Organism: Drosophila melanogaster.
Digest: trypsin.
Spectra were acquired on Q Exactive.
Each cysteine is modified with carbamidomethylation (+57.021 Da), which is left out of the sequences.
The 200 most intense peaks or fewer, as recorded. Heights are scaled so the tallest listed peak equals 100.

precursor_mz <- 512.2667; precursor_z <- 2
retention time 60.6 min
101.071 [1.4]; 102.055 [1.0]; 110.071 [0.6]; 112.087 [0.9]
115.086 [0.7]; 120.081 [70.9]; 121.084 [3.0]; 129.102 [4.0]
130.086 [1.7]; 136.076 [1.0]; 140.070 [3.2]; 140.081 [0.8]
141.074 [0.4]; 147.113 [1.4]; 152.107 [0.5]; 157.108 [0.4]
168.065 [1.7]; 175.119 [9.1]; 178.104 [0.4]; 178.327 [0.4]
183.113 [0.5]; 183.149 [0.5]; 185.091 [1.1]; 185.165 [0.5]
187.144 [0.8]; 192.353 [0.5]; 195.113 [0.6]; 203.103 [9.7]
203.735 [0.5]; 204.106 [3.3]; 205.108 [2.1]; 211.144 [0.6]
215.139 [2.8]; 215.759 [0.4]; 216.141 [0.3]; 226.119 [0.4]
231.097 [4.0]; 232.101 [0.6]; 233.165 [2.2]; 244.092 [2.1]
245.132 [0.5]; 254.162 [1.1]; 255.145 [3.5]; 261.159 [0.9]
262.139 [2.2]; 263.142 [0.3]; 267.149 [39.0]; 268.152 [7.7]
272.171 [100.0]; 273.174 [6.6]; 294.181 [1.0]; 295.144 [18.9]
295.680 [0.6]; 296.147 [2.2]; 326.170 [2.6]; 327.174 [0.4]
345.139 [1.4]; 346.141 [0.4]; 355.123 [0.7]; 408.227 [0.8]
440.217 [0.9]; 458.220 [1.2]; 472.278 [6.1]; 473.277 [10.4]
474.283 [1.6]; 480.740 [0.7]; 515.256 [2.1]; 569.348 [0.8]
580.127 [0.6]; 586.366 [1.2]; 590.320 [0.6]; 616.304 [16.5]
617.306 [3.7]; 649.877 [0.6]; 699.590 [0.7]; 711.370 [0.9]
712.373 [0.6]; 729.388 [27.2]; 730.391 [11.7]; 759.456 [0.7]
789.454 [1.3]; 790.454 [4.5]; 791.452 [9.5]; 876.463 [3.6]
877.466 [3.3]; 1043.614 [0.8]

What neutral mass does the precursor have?
It is 1022.519 Da, since (m/z − 1.00728) × 2 gives that value.

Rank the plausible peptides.
FFLTQDPR - 0.99

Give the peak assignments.
Imm-Q at 101.071 | Imm-R-NH3 at 112.087 | Imm-F at 120.081 | Imm-F 13C at 121.084 | y1-H2O at 157.108 | y1 at 175.119 | internal LT-CO at 187.144 | internal LT at 215.139 | internal LT 13C at 216.141 | internal FL-CO at 233.165 | internal QD at 244.092 | y2-H2O at 254.162 | y2-NH3 at 255.145 | internal FL at 261.159 | a2 at 267.149 | a2 13C at 268.152 | y2 at 272.171 | y2 13C at 273.174 | b2 at 295.144 | b2 13C at 296.147 | internal TQD at 345.139 | internal TQD 13C at 346.141 | b3 at 408.227 | y4 at 515.256 | y5 at 616.304 | y5 13C at 617.306 | y6 at 729.388 | y6 13C at 730.391 | y7 at 876.463 | y7 13C at 877.466